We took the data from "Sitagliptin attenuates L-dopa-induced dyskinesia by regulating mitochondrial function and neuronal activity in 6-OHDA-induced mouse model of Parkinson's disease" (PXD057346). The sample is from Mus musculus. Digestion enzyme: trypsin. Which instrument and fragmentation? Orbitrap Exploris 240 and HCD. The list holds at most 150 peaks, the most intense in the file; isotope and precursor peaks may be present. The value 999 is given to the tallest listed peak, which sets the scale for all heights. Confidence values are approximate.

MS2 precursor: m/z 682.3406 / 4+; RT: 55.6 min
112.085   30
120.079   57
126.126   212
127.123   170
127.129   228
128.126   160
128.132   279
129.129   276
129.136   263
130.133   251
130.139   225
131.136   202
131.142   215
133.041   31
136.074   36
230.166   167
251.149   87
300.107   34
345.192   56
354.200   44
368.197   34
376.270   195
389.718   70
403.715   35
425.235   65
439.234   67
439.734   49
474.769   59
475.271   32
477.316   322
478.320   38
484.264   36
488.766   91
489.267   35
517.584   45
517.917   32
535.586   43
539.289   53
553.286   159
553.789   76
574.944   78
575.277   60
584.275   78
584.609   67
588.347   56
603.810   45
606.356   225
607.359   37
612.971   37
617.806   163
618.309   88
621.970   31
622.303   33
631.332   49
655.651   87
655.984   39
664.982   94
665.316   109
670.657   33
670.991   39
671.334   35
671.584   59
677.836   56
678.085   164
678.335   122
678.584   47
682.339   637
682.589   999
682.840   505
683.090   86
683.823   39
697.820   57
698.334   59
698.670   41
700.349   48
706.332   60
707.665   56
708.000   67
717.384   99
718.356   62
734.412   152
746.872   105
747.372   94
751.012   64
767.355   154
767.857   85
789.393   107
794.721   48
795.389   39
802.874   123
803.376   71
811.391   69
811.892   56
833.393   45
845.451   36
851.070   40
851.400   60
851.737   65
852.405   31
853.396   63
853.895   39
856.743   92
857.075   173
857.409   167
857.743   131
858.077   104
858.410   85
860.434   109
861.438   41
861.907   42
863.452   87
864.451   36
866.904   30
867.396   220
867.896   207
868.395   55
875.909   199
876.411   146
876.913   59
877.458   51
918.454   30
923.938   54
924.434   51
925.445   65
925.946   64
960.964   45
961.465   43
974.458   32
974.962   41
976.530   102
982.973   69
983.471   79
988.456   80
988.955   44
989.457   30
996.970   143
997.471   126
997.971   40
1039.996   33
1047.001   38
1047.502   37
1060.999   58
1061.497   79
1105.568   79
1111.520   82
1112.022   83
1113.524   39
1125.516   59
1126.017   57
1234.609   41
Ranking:
#1 [+229.1629]-DRFSAAVEEC[+57.0215]RAELEQETK[+229.1629], 99%
Calculated monoisotopic mass: 2725.3747 Da
Matched intensity: 79%
Cleavages seen: 18 of 18
Protein match: Nesprin-1 (Syne1, Q6ZWR6)
Location: 1029-1047
Species: Mus musculus
Observed mass: 2725.333 Da
Peak identities: 112.085: imm. R-17 | 120.079: imm. F | 126.126: reporter | 127.123: reporter | 127.129: reporter | 128.126: reporter | 128.132: reporter | 129.129: reporter | 129.136: reporter | 130.133: reporter | 130.139: reporter | 131.136: reporter | 131.142: reporter | 133.041: imm. C(cam) | 230.166: whole tag | 251.149: b2^2+ | 345.192: b1 | 368.197: b4^2+ | 376.270: y1 | 403.715: b5^2+ | 439.234: b6^2+ | 439.734: b6^2+ M+1 | 477.316: y2 | 478.320: y2 M+1 | 484.264: b2-17 | 488.766: b7^2+ | 489.267: b7^2+ M+1 | 517.584: b11^3+ | 517.917: b11^3+ M+1 | 553.286: b8^2+ | 553.789: b8^2+ M+1 | 584.275: b13^3+ | 584.609: b13^3+ M+1 | 588.347: y3-18 | 606.356: y3 | 607.359: y3 M+1 | 617.806: b9^2+ | 618.309: b9^2+ M+1 | 621.970: b14^3+ | 622.303: b14^3+ M+1 | 631.332: b3-17 | 664.982: b15^3+ | 665.316: b15^3+ M+1 | 677.836: precursor-18^4+ | 678.085: precursor-17^4+ | 678.335: precursor-17^4+ M+1 | 678.584: precursor-17^4+ M+2 | 682.339: precursor^4+ | 682.589: precursor^4+ M+1 | 682.840: precursor^4+ M+2 | 683.090: precursor^4+ M+3 | 697.820: b10^2+ | 707.665: b16^3+ | 708.000: b16^3+ M+1 | 718.356: b4-17 | 734.412: y4 | 746.872: y10^2+ | 747.372: y10^2+ M+1 | 767.355: b11-17^2+ | 767.857: b11-17^2+ M+1 | 789.393: b5-17 | 794.721: y18^3+ | 802.874: b12-17^2+ | 803.376: b12-17^2+ M+1 | 811.391: b12^2+ | 811.892: b12^2+ M+1 | 845.451: y5-18 | 860.434: b6-17 | 861.438: b6-17 M+1 | 863.452: y5 | 864.451: y5 M+1 | 866.904: b13-18^2+ | 867.396: b13-17^2+ | 867.896: b13-17^2+ M+1 | 868.395: b13-17^2+ M+2 | 875.909: b13^2+ | 876.411: b13^2+ M+1 | 876.913: b13^2+ M+2 | 877.458: b6 | 923.938: b14-17^2+ | 924.434: b14-17^2+ M+1 | 925.445: y13^2+ | 925.946: y13^2+ M+1 | 960.964: y14^2+ | 961.465: y14^2+ M+1 | 976.530: b7 | 988.456: b15-17^2+ | 988.955: b15-17^2+ M+1 | 989.457: b15-17^2+ M+2 | 996.970: b15^2+ | 997.471: b15^2+ M+1 | 997.971: b15^2+ M+2 | 1039.996: y16^2+ | 1060.999: b16^2+ | 1061.497: b16^2+ M+1 | 1105.568: b8 | 1113.524: y17^2+ | 1125.516: b17^2+ | 1126.017: b17^2+ M+1 | 1234.609: b9